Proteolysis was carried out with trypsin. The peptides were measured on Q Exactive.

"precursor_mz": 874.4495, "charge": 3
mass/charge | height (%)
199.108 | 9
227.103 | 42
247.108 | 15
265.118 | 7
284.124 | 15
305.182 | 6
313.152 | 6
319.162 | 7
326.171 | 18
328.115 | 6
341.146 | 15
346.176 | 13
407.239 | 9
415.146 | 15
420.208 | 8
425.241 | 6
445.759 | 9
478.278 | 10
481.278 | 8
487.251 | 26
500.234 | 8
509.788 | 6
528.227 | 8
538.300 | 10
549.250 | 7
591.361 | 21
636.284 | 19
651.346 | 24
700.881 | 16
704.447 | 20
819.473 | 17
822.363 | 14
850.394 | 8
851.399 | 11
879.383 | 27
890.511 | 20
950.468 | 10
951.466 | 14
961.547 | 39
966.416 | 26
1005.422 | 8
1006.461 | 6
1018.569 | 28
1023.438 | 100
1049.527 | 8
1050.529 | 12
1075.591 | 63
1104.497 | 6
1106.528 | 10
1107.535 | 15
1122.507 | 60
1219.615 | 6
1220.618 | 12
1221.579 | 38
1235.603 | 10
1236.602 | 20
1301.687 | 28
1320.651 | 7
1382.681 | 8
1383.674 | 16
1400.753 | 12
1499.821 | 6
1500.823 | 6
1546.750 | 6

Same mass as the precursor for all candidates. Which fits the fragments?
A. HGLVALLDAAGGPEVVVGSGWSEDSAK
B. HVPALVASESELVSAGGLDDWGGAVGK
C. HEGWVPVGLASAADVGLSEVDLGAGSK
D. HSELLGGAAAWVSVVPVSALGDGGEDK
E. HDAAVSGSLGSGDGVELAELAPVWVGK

The answer is A, HGLVALLDAAGGPEVVVGSGWSEDSAK. Tally of matched b and y ions: 30 for A, 0 for B, 1 for C, 0 for D and 0 for E.

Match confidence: 0.90
Peak labels:
int PE-28: 199.108
int PE: 227.103
int GPE: 284.124
y3: 305.182
int PEV: 326.171
int GGPE: 341.146
b4: 407.239
y4: 420.208
int PEVV: 425.241
b9^2: 445.759
b5: 478.278
b10^2: 481.278
b11^2: 509.788
b12^2: 538.300
y5: 549.250
b6: 591.361
y6: 636.284
b14^2: 651.346
b15^2: 700.881
b7: 704.447
b8: 819.473
y7: 822.363
y8: 879.383
b9: 890.511
b10: 961.547
y9: 966.416
y10-18: 1005.422
b11: 1018.569
y10: 1023.438
b12: 1075.591
y11-18: 1104.497
y11: 1122.507
y12: 1221.579
b14: 1301.687
y13: 1320.651
b15: 1400.753
b16: 1499.821
b16 M+1: 1500.823
y15: 1546.750